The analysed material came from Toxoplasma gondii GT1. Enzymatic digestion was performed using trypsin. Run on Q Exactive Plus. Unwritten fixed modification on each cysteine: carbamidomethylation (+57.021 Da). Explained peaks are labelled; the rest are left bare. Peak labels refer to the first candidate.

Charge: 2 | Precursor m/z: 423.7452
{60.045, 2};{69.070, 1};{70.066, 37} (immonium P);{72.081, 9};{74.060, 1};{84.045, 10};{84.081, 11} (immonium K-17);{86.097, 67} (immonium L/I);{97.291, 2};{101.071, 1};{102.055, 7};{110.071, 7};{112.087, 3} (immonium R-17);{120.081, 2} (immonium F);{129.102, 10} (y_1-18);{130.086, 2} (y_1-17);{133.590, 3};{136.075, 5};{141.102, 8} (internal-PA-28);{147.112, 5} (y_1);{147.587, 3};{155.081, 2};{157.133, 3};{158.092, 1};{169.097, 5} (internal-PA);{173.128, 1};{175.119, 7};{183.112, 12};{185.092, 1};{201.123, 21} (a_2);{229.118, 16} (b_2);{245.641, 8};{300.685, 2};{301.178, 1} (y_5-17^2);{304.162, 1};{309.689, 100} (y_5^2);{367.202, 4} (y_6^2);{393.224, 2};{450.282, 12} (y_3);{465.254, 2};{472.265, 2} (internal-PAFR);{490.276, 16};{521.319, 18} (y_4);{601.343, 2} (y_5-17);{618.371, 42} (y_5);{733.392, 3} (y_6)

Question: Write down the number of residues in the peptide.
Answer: 7 amino acid residues.

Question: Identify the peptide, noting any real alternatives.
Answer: IDPAFRK, probability 98%

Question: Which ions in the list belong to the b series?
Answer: b2.

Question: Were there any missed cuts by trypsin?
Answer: 1, after R6.